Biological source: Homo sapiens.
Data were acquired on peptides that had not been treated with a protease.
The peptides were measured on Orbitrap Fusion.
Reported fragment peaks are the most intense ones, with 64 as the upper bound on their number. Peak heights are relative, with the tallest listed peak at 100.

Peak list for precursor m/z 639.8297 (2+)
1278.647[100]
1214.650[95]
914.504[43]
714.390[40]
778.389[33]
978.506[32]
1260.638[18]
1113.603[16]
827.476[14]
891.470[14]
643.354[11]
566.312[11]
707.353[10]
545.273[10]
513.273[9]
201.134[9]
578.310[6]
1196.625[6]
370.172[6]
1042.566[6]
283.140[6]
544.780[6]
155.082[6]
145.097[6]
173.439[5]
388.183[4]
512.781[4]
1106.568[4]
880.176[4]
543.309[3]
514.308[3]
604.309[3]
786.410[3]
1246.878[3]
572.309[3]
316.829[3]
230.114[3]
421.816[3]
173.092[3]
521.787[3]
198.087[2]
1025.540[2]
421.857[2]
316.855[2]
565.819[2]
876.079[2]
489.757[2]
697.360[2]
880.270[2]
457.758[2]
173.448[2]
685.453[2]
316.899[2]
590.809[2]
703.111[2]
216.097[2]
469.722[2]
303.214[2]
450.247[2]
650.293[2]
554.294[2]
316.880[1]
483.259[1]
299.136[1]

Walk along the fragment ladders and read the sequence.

The precursor is at m/z 639.8297, its charge is 2+, and its neutral mass is 1277.645 Da.

Stepping through the y ions from the C-terminus, beginning from water plus a proton (19.018):
y2 303.214: +284.196 = possibly K + R
y3 450.247: +147.033 = M(+15.99)
y4 578.310: +128.063 = Q
y5 707.353: +129.043 = E
y6 778.389: +71.036 = A
y7 891.470: +113.081 = L/I
y8 978.506: +87.036 = S
y9 1106.568: +128.062 = Q
Beyond the last y ion, up to the whole peptide (MH+): 172.08 = possibly A + T

The b series goes from the N-terminus, and its starting value is a proton (1.007):
b2 173.092: +172.085 = possibly A + T
b4 388.183: +215.091 = possibly N + T, or Q + S
b6 572.309: +184.126 = possibly A + L/I

Together the steps give <172.085>QSLAEQM[Oxidation]<284.196>, with each open stretch written as its mass. L is written for L/I.

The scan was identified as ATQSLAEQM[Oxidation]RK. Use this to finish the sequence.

AT accounts for the 172.085 gap (calc. 172.085).
RK accounts for the 284.196 gap (calc. 284.196).
The peptide's calculated mass is 1277.640 Da.

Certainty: 99%
Matched peaks: 303.214 [y2 +RK] | 450.247 [y3 +M[Oxidation]] | 578.310 [y4 +Q] | 707.353 [y5 +E] | 778.389 [y6 +A] | 891.470 [y7 +L] | 978.506 [y8 +S] | 489.757 [y8++] | 1106.568 [y9 +Q] | 604.309 [y10++ +T] | 173.092 [b2 +AT] | 388.183 [b4 +QS] | 572.309 [b6 +LA] | 514.308 [y4-CH4SO] | 643.354 [y5-CH4SO] | 714.390 [y6-CH4SO] | 827.476 [y7-CH4SO] | 914.504 [y8-CH4SO] | 457.758 [y8-CH4SO++] | 1042.566 [y9-CH4SO] | 544.780 [y9-H2O++] | 545.273 [y9-NH3++] | 155.082 [b2-H2O] | 283.140 [b3-H2O] | 370.172 [b4-H2O] | 483.259 [b5-H2O] | 554.294 [b6-H2O] | 145.097 [a2] | 1278.647 [parent]